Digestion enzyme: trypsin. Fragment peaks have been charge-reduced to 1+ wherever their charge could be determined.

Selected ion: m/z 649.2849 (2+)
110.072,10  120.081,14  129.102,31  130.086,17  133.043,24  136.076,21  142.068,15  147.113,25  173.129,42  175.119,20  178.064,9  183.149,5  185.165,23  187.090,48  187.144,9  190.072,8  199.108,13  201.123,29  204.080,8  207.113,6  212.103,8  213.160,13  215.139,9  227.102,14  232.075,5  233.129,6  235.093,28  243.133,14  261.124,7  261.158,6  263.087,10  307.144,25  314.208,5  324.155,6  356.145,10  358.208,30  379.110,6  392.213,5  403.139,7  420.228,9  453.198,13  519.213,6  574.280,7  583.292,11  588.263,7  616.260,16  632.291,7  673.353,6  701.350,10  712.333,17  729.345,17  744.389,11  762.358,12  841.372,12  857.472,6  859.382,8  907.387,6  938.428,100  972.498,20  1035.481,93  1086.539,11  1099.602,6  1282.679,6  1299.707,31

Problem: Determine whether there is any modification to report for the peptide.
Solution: Yes, the following: carbamidomethylation on C9.

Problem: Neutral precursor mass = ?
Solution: 1296.555 Da, i.e. (m/z − 1.00728) × 2.

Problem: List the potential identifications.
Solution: MMPPEEYLC(+57.02)K (0.99)

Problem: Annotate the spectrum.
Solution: y7 = 938.428, y8 = 1035.481, y1-18 = 129.102, a2 = 235.093, y2 = 307.144, y1 = 147.113, Imm-C(cam) = 133.043, Imm-Y = 136.076, y5 = 712.333, y1-17 = 130.086, internal PPEEYL = 729.345, internal PPEEY = 616.260, internal PPEE = 453.198, y6 = 841.372, y4 = 583.292, internal PEE = 356.145, b2 = 263.087, y3 = 420.228, internal PEEYL = 632.291, internal PPE = 324.155

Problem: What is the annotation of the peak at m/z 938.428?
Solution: The peak at m/z 938.428 comes from y7, that is, the last 7 residues (PEEYLCK), charge 1+.